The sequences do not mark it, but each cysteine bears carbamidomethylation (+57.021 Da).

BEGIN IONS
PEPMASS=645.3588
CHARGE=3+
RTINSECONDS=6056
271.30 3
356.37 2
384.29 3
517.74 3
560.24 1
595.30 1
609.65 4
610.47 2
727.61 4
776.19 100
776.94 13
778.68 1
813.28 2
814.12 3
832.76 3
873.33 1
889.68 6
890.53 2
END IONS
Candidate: GVNLPGVPVDLPAVSEKDK - good
Modified residues: none; Chemical formula: C86H144N22O28; Calculated monoisotopic mass: 1933.0520 Da; Precursor error: +1.3 ppm; Bond coverage: 4 of 18; Protein: Pyruvate kinase (Pyk, O62619); Taxon: Drosophila melanogaster; Measured neutral mass: 1933.055 Da
Identified fragments: y15 2+ or y7 at 776.19, y17 2+ at 889.68, y14 2+ at 727.61, y16 2+ at 832.76, b4 at 384.29, b3 at 271.30, y15 3+ at 517.74

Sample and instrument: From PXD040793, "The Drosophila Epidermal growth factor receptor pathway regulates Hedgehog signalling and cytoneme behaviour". The specimen is from Drosophila melanogaster. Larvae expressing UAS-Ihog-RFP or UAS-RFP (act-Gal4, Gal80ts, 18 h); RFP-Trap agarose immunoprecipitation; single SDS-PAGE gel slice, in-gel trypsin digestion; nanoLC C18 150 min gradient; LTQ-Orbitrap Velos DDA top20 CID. Recorded for this sample: material: whole larvae; genotype: act-Gal4, Gal80ts > UAS-Ihog-RFP; treatment: RFP-Trap pull-down of Ihog-RFP; time: 18 h transgene expression; extract: RFP-Trap immunoprecipitate. Digestion was done with trypsin. Data were collected with CID fragmentation on LTQ Orbitrap Velos. Low-resolution MS/MS; allow 0.5 m/z on fragment masses.